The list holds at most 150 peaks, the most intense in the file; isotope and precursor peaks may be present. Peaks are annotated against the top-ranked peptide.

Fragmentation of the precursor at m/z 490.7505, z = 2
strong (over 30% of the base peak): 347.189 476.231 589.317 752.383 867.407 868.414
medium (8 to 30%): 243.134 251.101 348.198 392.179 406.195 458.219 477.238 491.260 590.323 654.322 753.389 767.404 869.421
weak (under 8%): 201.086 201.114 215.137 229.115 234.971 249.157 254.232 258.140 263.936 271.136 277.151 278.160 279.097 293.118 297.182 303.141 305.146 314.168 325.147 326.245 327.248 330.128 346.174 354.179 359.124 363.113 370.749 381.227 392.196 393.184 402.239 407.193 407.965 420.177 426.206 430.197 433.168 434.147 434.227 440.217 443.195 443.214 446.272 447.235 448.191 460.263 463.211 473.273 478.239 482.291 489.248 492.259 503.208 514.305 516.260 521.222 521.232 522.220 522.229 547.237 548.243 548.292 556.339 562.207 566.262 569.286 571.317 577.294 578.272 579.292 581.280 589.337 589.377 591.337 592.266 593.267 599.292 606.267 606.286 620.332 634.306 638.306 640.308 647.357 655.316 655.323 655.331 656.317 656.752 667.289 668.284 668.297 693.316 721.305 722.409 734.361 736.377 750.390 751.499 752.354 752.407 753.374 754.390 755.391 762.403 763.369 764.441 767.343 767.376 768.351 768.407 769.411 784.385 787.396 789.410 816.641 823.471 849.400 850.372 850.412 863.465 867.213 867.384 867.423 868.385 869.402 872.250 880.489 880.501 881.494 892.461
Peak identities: 201.086 -> internal EA; 215.137 -> internal LE-CO; 229.115 -> b2; 243.134 -> internal LE; 249.157 -> internal YL-CO; 251.101 -> internal DY-CO; 258.140 -> y2-H2O; 277.151 -> internal YL; 279.097 -> internal DY; 314.168 -> internal LEA; 330.128 -> internal EAE; 347.189 -> y3; 392.179 -> b3; 393.184 -> b3+i; 406.195 -> internal YLE; 443.214 -> internal LEAE; 458.219 -> y4-H2O; 476.231 -> y4; 477.238 -> y4+i; 478.239 -> y4+2i; 521.222 -> internal DYLE; 522.229 -> internal DYLE+i; 571.317 -> y5-H2O; 589.317 -> y5; 590.323 -> y5+i; 634.306 -> b5; 734.361 -> y6-H2O; 752.383 -> y6; 753.389 -> y6+i; 754.390 -> y6+2i; 755.391 -> y6+3i; 849.400 -> y7-H2O; 850.372 -> y7-NH3; 867.407 -> y7; 868.414 -> y7+i; 869.421 -> y7+2i
Candidate peptides:
#1 LDYLEAEK 0.99
Mods: none
Precursor mass error: +0.2 ppm
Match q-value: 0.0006
Organism: Candidatus Lokiarchaeum
Residues the ladder does not order: A6-K8

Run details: Species of origin: Candidatus Lokiarchaeum ossiferum. Sample details: material: formaldehyde-crosslinked cell lysate; treatment: IgG beads (control); extract: immunoprecipitation, on-bead digest. Protease used: trypsin. Spectra were acquired on timsTOF HT.